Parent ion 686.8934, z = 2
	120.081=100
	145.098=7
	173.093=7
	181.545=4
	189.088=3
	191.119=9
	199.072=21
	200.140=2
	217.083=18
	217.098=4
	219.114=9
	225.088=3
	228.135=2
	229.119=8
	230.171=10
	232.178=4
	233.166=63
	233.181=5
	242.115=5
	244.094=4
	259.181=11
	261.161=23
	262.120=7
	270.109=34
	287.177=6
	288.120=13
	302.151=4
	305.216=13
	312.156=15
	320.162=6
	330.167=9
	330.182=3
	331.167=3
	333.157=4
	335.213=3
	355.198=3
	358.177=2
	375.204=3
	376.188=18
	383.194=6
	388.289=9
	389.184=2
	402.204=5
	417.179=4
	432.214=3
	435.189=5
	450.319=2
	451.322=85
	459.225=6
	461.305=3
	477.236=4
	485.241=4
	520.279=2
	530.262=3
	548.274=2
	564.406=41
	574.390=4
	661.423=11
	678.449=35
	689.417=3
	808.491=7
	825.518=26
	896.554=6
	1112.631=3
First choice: FLDTAFNLK[+304.2071]
Estimated probability: 99%
PTMs: a TMTpro tag on K9; Explained intensity: 85%; Cleavages seen: 7 of 8; Protein: 2-oxoglutarate dehydrogenase-like, mitochondrial (Ogdhl, E9Q7L0); Protein positions: 1014-1022; Taxon: Mus musculus; Order taken from the database: F1-L2
Ions assigned: {"120.081": "imm. F", "145.098": "internal-TA-CO", "173.093": "internal-TA", "189.088": "internal-DT-CO", "191.119": "internal-AF-CO", "199.072": "internal-DT-H2O", "200.140": "internal-NL-CO", "217.083": "internal-DT", "219.114": "internal-AF", "228.135": "internal-NL", "229.119": "internal-LD", "233.166": "a2", "261.161": "b2", "262.120": "internal-FN", "270.109": "internal-DTA-H2O", "288.120": "internal-DTA", "302.151": "internal-TAF-H2O", "305.216": "cleaved tag", "312.156": "internal-LDT-H2O", "320.162": "internal-TAF", "330.167": "internal-LDT", "333.157": "internal-AFN", "358.177": "b3-H2O", "375.204": "internal-FNL", "376.188": "b3", "435.189": "internal-DTAF", "451.322": "y1", "459.225": "b4-H2O", "477.236": "b4", "520.279": "a5", "530.262": "b5-H2O", "548.274": "b5", "564.406": "y2", "661.423": "y3-NH3", "678.449": "y3", "808.491": "y4-NH3", "825.518": "y4", "896.554": "y5", "1112.631": "y7"}

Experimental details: Source organism: Mus musculus. Conditions of this sample: strain: Ts65Dn x B6C3F1 offspring; material: cerebral cortex synaptic fraction; extract: Triton-insoluble synaptic fraction. Protease for the digest: trypsin. For these measurements the instrument was Orbitrap Fusion.